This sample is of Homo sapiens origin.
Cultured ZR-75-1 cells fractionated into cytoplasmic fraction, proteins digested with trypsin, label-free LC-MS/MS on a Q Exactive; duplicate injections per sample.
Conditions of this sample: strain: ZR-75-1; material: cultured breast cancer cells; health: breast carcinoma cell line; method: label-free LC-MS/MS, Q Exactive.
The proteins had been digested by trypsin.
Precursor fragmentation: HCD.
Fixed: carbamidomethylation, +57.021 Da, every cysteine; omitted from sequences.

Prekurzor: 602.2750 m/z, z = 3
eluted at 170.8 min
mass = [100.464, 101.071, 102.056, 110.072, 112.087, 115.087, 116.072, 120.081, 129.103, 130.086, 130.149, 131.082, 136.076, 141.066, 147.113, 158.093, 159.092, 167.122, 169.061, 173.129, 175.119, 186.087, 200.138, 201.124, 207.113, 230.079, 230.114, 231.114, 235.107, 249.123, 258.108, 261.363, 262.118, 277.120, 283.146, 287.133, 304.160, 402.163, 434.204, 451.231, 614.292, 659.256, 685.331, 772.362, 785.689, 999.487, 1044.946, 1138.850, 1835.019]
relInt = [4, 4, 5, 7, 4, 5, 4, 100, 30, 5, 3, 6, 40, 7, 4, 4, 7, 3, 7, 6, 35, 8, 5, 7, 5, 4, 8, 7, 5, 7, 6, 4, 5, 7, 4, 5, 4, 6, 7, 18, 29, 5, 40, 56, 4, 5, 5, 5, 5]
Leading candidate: ANDTQEFNLSAYFER (confident)
Mods: none
Elemental formula: C79H113N21O28
Mass error: -1.8 ppm
Intensity explained: 78%
From protein: Dual specificity protein phosphatase 3 (DUSP3, P51452)
Protein positions: 90-104
Precursor neutral mass: 1803.803 Da
Fragment matches: immonium Q = 101.071, immonium E = 102.056, immonium R-NH3 = 112.087, immonium F = 120.081, immonium Y = 136.076, a2 = 158.093, b2-NH3 = 169.061, int(LS-CO) = 173.129, y1 = 175.119, b2 = 186.087, int(LS) = 201.124, int(AY-CO) = 207.113, int(ND) = 230.079, int(TQ) = 230.114, int(AY) = 235.107, int(EF-CO) = 249.123, int(QE) = 258.108, int(FN) = 262.118, int(EF) = 277.120, y2-NH3 = 287.133, y2 = 304.160, b4 = 402.163, y3-NH3 = 434.204, y3 = 451.231, y4 = 614.292, b6 = 659.256, y5 = 685.331, y6 = 772.362, y8 = 999.487